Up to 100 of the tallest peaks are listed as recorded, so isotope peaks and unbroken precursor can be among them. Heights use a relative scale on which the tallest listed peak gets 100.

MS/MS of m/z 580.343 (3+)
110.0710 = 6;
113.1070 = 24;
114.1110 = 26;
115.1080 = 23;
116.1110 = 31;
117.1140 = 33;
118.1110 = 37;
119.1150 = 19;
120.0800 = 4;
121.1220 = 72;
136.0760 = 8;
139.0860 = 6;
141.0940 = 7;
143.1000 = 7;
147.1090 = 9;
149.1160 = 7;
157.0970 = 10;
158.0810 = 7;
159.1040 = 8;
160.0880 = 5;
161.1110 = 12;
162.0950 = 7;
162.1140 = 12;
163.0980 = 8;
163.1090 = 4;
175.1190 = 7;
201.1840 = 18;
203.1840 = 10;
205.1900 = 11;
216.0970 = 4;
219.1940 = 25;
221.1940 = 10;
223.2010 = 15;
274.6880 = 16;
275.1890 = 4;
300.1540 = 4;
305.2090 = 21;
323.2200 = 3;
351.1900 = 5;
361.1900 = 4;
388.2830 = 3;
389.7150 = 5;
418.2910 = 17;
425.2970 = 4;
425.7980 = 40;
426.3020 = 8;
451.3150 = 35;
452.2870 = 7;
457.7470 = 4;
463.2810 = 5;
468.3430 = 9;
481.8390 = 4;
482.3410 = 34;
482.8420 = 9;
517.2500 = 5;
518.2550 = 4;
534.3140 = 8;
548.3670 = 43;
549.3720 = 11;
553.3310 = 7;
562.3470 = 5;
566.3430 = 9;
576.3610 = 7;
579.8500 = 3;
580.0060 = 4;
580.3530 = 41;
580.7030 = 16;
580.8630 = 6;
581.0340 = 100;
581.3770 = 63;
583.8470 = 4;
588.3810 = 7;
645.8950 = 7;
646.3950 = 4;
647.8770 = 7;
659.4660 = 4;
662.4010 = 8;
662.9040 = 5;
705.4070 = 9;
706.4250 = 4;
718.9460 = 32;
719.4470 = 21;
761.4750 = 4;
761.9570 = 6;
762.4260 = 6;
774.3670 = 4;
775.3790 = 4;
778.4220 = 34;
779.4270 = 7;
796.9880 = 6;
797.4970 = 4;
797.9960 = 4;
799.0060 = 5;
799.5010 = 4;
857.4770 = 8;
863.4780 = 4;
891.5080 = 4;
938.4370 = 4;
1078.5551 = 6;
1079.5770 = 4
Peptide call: (+304.21)-SALEGTSQLPK(+304.21) (prob. 99%)
Elemental formula: C62[13C]14H131N19[15N]2O24; Bond coverage: 8 of 10; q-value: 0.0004; Protein match: Serine--tRNA ligase (PTTT1_LOCUS23093, A0A8J9X4W0)
What each peak is: reporter ion at 113.1070 | reporter ion at 114.1110 | reporter ion at 115.1080 | reporter ion at 116.1110 | reporter ion at 117.1140 | reporter ion at 118.1110 | reporter ion at 119.1150 | reporter ion at 121.1220 | y(2)²⁺ at 274.6880 | y(2)²⁺ 13C at 275.1890 | cleaved tag at 305.2090 | y(1) at 451.3150 | b(2) at 463.2810 | y(2) at 548.3670 | y(2) 13C at 549.3720 | b(3) at 576.3610 | b(4) at 705.4070 | b(5) at 762.4260 | b(6) at 863.4780 | b(8) at 1078.5551

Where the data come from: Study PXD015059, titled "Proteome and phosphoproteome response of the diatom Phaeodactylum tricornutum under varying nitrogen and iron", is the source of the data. The sample is from Phaeodactylum tricornutum. The digestion used trypsin. Recorded on LTQ Orbitrap Velos.